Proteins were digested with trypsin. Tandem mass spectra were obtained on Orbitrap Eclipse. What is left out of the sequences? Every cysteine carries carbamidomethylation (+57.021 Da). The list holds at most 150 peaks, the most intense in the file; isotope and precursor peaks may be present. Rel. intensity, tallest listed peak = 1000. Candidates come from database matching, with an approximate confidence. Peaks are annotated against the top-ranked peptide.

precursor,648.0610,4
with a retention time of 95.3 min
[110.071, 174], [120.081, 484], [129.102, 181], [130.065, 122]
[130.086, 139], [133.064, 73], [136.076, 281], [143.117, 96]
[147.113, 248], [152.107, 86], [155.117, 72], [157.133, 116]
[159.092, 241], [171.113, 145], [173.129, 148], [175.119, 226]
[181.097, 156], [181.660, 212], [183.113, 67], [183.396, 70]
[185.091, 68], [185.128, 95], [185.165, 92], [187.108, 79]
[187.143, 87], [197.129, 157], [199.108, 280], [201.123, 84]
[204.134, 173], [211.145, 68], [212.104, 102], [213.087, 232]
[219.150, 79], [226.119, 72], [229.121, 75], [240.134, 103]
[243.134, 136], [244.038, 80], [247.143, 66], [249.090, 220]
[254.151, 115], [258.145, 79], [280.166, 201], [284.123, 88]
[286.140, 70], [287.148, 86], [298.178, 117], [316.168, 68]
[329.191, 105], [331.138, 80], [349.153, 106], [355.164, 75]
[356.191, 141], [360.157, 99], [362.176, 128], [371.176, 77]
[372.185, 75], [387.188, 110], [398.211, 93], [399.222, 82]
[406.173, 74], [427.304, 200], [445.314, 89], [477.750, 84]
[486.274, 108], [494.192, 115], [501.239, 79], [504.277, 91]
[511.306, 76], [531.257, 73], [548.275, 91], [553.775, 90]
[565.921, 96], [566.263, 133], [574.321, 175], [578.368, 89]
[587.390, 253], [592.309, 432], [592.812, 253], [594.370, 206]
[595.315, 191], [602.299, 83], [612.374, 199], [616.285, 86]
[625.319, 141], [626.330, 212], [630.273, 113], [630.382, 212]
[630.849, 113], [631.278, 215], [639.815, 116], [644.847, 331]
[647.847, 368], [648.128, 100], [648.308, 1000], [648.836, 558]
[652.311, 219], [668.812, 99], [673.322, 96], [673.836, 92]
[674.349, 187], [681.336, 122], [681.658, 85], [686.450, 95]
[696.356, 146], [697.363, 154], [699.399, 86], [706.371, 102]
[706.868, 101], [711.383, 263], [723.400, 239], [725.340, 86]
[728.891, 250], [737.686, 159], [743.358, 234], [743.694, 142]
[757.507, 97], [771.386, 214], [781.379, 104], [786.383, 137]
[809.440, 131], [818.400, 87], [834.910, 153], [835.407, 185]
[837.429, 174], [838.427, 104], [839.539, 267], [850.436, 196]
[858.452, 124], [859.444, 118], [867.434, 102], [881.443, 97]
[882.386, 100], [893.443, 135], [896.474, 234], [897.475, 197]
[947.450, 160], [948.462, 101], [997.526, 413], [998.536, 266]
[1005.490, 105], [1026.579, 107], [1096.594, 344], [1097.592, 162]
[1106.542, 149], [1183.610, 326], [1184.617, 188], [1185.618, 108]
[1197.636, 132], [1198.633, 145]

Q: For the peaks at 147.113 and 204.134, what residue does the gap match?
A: Spacing 57.021 -> glycine (G), residue mass 57.021.

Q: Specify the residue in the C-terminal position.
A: Lysine, written K.

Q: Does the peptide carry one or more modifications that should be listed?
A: Yes. Reportable: oxidation on M1.

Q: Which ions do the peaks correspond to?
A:
147.113 y1
204.134 y2
574.321 y6
711.383 y7
356.191 y7 2+
858.452 y8
486.274 y9 2+
1183.610 y11
592.309 y11 2+
673.836 y12 2+
867.434 y16 2+
681.336 y19 3+
743.358 y20 3+
249.090 b2
362.176 b3
129.102 y1-H2O
130.086 y1-NH3
187.108 y2-NH3
258.145 y3-NH3
477.750 y9-NH3 2+
185.091 b2-CH4SO
298.178 b3-CH4SO
110.071 Imm-H
120.081 Imm-F
136.076 Imm-Y
159.092 Imm-W
592.812 y11 2+ M+1
743.694 y20 3+ M+1
1184.617 y11 M+1
1185.618 y11 M+2

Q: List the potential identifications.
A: M[Oxidation]TIWGNHSATQYPDLFHAEVAGK
Conf.: 99%
Alternatives: none in contention
Another precursor seems to contribute: SLHDSFVIVDEAQSLER/3 at m/z 648.99, with y1 175.119, b2 201.123, y4 504.277, b7 786.383, y8 947.450, b9 998.536